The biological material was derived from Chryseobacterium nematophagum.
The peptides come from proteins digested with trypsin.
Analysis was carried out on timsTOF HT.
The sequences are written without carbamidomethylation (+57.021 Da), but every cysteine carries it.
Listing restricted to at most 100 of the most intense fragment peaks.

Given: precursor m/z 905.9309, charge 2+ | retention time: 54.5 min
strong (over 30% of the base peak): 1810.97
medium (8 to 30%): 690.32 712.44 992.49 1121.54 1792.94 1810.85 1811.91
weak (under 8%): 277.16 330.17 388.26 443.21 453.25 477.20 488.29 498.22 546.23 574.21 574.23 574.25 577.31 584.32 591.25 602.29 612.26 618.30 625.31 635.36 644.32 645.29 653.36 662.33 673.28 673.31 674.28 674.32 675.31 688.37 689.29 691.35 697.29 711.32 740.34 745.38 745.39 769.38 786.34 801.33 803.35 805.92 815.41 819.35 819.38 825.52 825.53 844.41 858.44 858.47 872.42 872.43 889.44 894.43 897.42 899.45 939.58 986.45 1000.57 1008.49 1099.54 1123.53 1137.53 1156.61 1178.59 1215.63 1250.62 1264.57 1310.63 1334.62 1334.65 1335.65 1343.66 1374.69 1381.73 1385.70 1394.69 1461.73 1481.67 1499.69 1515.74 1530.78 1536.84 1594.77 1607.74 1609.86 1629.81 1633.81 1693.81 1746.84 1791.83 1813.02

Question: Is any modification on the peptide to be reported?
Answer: Yes, it is modified: oxidation on M4.

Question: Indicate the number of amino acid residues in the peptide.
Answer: 15 residues.

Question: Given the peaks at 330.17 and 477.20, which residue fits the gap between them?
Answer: The residue mass of methionine (M) with oxidation is 147.04, which matches the gap of 147.03.

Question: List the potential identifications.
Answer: TDLM(ox)NVEPMEFIMPK, probability 0.99

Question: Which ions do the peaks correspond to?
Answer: 992.49: y8, 690.32: b6, 1810.85: prec, 1121.54: y9, 1594.77: y13, 819.35: b7, 477.20: b4, 591.25: b5, 801.33: b7-18, 1481.67: y12, 635.36: y5, 330.17: b3, 673.28: b6-17, 1335.65: y11 13C, 1334.65: y11, 574.21: b5-17, 897.42: prec-17^2, 602.29: y10-17^2, 488.29: y4

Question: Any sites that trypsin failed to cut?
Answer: Missed cleavages: none.